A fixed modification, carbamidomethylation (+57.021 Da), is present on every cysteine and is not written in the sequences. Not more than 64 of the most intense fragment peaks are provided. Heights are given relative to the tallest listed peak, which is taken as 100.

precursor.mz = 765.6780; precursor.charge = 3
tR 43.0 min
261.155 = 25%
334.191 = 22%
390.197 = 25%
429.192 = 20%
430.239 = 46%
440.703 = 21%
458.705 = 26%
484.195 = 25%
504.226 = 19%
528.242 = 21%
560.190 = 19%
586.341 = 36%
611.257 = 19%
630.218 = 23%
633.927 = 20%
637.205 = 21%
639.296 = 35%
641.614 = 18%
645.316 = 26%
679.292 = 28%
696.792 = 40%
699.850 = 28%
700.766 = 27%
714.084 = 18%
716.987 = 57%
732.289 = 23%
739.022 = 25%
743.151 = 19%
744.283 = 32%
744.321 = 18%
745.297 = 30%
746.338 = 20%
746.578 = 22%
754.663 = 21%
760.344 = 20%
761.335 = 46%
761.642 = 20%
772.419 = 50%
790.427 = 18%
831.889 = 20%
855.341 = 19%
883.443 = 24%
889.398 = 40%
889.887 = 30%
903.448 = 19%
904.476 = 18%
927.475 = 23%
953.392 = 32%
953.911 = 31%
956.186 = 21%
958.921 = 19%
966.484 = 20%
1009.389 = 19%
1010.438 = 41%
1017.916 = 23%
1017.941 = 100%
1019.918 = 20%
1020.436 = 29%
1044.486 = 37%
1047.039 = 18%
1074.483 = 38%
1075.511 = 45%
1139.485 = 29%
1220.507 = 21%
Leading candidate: FLEEDKEEAEGDMWRPWK (confidence 99%)
Chemical formula: C103H147N25O33S; Calculated mass: 2294.0314 Da; Cleavages seen: 9 of 17; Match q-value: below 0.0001; Stretches of unproven order: E4-E8, A9-E10, G11-D12, P16-K18
Marked peaks:
261.155: b2
390.197: b3
430.239: y3
586.341: y4
696.792: b12^2+
772.419: y5
855.341: b14^2+
903.448: y6
1017.941: y16^2+
1020.436: b8
1074.483: y17^2+
1075.511: y8
1220.507: b10

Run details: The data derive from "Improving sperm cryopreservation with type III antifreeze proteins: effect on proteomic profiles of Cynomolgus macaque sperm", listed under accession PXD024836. Experimental condition: organism: Macaca fascicularis; material: sperm. The peptides come from proteins digested with trypsin. Spectrometer: timsTOF Pro.